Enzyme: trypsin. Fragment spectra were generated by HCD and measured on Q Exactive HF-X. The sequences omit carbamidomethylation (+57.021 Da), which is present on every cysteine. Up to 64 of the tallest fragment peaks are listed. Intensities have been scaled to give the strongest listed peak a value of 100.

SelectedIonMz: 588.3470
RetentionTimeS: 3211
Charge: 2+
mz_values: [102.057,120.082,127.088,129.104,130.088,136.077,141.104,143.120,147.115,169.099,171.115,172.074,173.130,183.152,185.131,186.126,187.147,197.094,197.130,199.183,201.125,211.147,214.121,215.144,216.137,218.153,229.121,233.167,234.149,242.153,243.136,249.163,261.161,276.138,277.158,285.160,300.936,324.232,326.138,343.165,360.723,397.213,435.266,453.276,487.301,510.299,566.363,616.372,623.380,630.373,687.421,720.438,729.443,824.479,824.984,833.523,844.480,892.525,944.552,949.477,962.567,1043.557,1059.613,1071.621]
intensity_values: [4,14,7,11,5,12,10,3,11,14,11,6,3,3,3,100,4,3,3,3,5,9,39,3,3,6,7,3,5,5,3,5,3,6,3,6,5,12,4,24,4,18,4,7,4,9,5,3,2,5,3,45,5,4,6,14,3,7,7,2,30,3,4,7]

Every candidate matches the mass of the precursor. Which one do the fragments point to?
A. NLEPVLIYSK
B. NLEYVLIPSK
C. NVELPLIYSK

(C)
b and y ions matched: 5 for A, 2 for B and 11 for C.

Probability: 0.99
Peak labels: [(102.057, "Imm-E"), (129.104, "y1-H2O"), (130.088, "y1-NH3"), (136.077, "Imm-Y"), (147.115, "y1"), (183.152, "internal LP-CO"), (186.126, "a2"), (197.094, "b2-NH3"), (201.125, "internal VE-CO"), (211.147, "internal LP"), (214.121, "b2"), (215.144, "internal EL-CO"), (216.137, "y2-H2O"), (229.121, "internal VE"), (234.149, "y2"), (243.136, "internal EL"), (249.163, "internal IY-CO"), (277.158, "internal IY"), (324.232, "internal LPL"), (326.138, "b3-NH3"), (343.165, "b3"), (360.723, "y6^2"), (397.213, "y3"), (453.276, "internal ELPL"), (487.301, "internal PLIY"), (510.299, "y4"), (623.380, "y5"), (720.438, "y6"), (833.523, "y7"), (944.552, "y8-H2O"), (962.567, "y8")]